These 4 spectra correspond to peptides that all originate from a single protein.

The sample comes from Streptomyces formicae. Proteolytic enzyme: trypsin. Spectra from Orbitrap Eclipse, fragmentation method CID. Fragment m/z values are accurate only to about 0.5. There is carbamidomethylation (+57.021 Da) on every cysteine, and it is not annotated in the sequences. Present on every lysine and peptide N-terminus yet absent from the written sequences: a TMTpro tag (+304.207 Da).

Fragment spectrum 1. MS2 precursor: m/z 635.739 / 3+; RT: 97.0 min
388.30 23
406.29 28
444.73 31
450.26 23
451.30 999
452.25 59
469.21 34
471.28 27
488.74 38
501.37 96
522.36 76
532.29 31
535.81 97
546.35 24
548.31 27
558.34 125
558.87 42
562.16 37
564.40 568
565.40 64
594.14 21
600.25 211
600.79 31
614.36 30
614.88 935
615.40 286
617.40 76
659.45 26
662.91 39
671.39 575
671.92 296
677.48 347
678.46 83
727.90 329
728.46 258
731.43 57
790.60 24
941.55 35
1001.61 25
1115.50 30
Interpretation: AGLVQDLNIIIK
Match confidence: very strong
Fragment assignments:
388.30 23 none
406.29 28 none
444.73 31 b6++
450.26 23 none
451.30 999 y1
452.25 59 y1 isotope
469.21 34 none
471.28 27 none
488.74 38 none
501.37 96 b7++
522.36 76 none
532.29 31 none
535.81 97 none
546.35 24 none
548.31 27 none
558.34 125 none
558.87 42 none
562.16 37 none
564.40 568 y2
565.40 64 y2 isotope
594.14 21 none
600.25 211 none
600.79 31 none
614.36 30 none
614.88 935 b9++
615.40 286 none
617.40 76 none
659.45 26 y3-H2O
662.91 39 none
671.39 575 b10++
671.92 296 none
677.48 347 y3
678.46 83 y3 isotope
727.90 329 b11++
728.46 258 none
731.43 57 none
790.60 24 y4
941.55 35 none
1001.61 25 b7
1115.50 30 b8

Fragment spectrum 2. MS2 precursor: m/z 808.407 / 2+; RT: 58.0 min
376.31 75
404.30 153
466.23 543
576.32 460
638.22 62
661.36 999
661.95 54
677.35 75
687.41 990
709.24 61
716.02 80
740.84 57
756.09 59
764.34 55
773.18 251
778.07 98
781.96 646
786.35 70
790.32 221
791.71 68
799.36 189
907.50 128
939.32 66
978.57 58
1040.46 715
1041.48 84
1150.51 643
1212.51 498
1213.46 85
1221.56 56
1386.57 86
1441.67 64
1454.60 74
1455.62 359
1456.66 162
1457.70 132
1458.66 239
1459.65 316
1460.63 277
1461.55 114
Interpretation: VGDTMVAGDAYGR
Match confidence: very strong
Fragment assignments:
376.31 75 a1
404.30 153 b1
466.23 543 y4
576.32 460 b3
638.22 62 y6
661.36 999 none
661.95 54 none
677.35 75 b4
687.41 990 none
709.24 61 y7
716.02 80 none
740.84 57 none
756.09 59 none
764.34 55 none
773.18 251 none
778.07 98 none
781.96 646 none
786.35 70 none
790.32 221 b5-H2O or y8-H2O
791.71 68 none
799.36 189 parent-H2O++
907.50 128 b6
939.32 66 y9
978.57 58 b7
1040.46 715 y10
1041.48 84 y10 isotope
1150.51 643 b9
1212.51 498 y12
1213.46 85 y12 isotope
1221.56 56 b10
1386.57 86 none
1441.67 64 b12
1454.60 74 none
1455.62 359 none
1456.66 162 none
1457.70 132 none
1458.66 239 none
1459.65 316 none
1460.63 277 none
1461.55 114 none

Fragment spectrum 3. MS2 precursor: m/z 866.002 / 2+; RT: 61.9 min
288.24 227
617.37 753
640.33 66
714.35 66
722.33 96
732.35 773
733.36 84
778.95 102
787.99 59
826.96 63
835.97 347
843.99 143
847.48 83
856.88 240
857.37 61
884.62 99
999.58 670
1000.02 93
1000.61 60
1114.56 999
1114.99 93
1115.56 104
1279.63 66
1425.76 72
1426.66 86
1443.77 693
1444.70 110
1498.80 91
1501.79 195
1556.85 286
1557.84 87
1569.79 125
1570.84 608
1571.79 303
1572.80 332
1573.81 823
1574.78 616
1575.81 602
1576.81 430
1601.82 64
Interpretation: FKDDVTEIR
Match confidence: very strong
Fragment assignments:
288.24 227 y2
617.37 753 y5
640.33 66 y8++
714.35 66 y6-H2O
722.33 96 b7++
732.35 773 y6
733.36 84 y6 isotope
778.95 102 b8++
787.99 59 none
826.96 63 none
835.97 347 none
843.99 143 none
847.48 83 y7
856.88 240 parent-H2O++
857.37 61 none
884.62 99 b2
999.58 670 b3
1000.02 93 none
1000.61 60 none
1114.56 999 b4
1114.99 93 none
1115.56 104 none
1279.63 66 y8
1425.76 72 b7-H2O
1426.66 86 b7-NH3
1443.77 693 b7
1444.70 110 b7 isotope
1498.80 91 none
1501.79 195 none
1556.85 286 b8
1557.84 87 b8 isotope
1569.79 125 none
1570.84 608 none
1571.79 303 none
1572.80 332 none
1573.81 823 none
1574.78 616 none
1575.81 602 none
1576.81 430 none
1601.82 64 none

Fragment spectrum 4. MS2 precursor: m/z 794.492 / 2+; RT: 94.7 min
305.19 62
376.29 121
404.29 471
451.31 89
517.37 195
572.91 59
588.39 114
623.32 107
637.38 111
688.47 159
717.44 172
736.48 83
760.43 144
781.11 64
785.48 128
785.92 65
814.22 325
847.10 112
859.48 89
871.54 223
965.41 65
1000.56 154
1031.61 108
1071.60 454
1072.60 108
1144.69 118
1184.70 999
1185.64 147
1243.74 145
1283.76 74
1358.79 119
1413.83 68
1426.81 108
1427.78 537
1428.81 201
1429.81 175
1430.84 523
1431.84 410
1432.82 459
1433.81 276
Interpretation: VIAESLNIVGLR
Match confidence: very strong
Fragment assignments:
305.19 62 none
376.29 121 a1
404.29 471 b1
451.31 89 none
517.37 195 b2
572.91 59 none
588.39 114 b3
623.32 107 none
637.38 111 none
688.47 159 none
717.44 172 b4
736.48 83 none
760.43 144 none
781.11 64 none
785.48 128 parent-H2O++
785.92 65 none
814.22 325 none
847.10 112 none
859.48 89 none
871.54 223 y8
965.41 65 none
1000.56 154 y9
1031.61 108 b7
1071.60 454 y10
1072.60 108 y10 isotope
1144.69 118 b8
1184.70 999 y11
1185.64 147 y11 isotope
1243.74 145 b9
1283.76 74 b10-NH3
1358.79 119 none
1413.83 68 b11
1426.81 108 none
1427.78 537 none
1428.81 201 none
1429.81 175 none
1430.84 523 none
1431.84 410 none
1432.82 459 none
1433.81 276 none

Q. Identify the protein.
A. Translation initiation factor IF-2 (infB, A0A291QGN2).

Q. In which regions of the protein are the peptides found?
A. VGDTMVAGDAYGR (315-327), AGLVQDLNIIIK (406-417), VIAESLNIVGLR (560-571), FKDDVTEIR (573-581).

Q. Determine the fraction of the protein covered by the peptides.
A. Of the 613 residues in the protein, the peptides cover 46, or 8%.